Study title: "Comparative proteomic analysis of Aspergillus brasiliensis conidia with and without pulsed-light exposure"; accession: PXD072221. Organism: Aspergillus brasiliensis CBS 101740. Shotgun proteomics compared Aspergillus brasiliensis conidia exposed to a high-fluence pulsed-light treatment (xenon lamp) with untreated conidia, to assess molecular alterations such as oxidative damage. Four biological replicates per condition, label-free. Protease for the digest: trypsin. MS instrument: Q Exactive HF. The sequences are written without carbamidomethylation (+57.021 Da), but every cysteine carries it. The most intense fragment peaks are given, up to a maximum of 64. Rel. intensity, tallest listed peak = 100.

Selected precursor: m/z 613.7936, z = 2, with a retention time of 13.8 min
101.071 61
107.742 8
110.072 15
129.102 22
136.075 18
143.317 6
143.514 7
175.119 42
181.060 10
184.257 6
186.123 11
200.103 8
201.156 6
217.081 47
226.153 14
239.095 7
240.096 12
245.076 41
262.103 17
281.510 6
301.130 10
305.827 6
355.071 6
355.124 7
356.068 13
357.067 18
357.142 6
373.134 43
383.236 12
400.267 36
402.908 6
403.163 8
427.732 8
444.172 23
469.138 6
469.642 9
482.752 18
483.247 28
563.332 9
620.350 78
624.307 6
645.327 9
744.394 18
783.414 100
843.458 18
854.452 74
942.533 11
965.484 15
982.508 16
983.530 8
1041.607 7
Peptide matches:
1. DEQAYGYPKR (99%)
PTMs: none | Chemical formula: C54H79N15O18 | Mass error: -0.1 ppm | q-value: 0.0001 | Protein: Uncharacterized protein (ASPBRDRAFT_39823, A0A1L9USF9) | Residues whose order the peaks leave open: D1-E2, P8-K9
Interpreted peaks:
ion	m/z
y1+	175.119
y3+	400.267
y4+	563.332
y5+	620.350
y6+	783.414
y7+	854.452
y7++	427.732
y8+	982.508
b2+	245.076
b3+	373.134
b4+	444.172
y3-NH3+	383.236
y8-NH3+	965.484
y8-NH3++	483.247
b3-H2O+	355.124
a2+	217.081
internal QA	200.103
internal PK	226.153
imm Q	101.071
imm Y	136.075
Probably mixed in: GKVVVVTGASGPR, 2+, precursor 613.86. Ions: b2+ 186.123, y7+ 645.327, y8+ 744.394, y10+ 942.533, y11+ 1041.607